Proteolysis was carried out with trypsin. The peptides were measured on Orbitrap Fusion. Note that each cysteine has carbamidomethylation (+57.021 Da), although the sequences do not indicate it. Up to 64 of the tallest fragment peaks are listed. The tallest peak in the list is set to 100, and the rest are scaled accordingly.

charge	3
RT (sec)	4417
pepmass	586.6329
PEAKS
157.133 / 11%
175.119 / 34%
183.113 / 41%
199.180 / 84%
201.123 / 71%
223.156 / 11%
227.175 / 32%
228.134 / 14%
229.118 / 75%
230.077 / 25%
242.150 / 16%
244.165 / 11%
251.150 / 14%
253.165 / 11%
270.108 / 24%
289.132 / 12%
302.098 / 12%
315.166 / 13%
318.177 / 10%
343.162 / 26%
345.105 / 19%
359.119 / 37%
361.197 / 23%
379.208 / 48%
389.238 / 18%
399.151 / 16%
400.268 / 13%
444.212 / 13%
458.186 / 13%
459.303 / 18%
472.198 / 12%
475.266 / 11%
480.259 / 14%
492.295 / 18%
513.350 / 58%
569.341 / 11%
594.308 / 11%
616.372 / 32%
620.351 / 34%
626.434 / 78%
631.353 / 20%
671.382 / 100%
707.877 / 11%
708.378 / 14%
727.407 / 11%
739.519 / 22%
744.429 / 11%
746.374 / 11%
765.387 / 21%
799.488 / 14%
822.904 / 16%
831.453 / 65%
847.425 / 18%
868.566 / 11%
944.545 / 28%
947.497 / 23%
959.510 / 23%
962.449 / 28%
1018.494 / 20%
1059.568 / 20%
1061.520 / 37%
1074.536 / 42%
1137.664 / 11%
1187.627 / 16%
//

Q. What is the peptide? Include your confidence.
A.
#1 LDDGGLIDCKPVNVSR - 99%

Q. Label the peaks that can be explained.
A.
175.119: y1
201.123: a2
228.134: internal GGL
229.118: b2
230.077: internal DGG
343.162: internal DGGL
345.105: internal DDGG
458.186: b5
475.266: y4
480.259: y8++
594.308: y10++
671.382: y6
707.877: y13++
708.378: y13++ 13C
765.387: y14++
799.488: y7
822.904: y15++
959.510: y8
1074.536: y9
1187.627: y10

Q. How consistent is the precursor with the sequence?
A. With a calculated m/z of 586.6332, the error comes to -0.5 ppm.

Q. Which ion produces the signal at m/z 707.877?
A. The annotation at m/z 707.877 is y13++, which stands for the last 13 residues (GGLIDCKPVNVSR), charge 2+.

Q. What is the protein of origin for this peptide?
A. Spermidine/putrescine import ATP-binding protein PotA (potA, Q5LMU0, Ruegeria pomeroyi), residues 270 to 285.

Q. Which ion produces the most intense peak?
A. At m/z 671.382 the ion is y6, which denotes the last 6 residues (PVNVSR), charge 1+.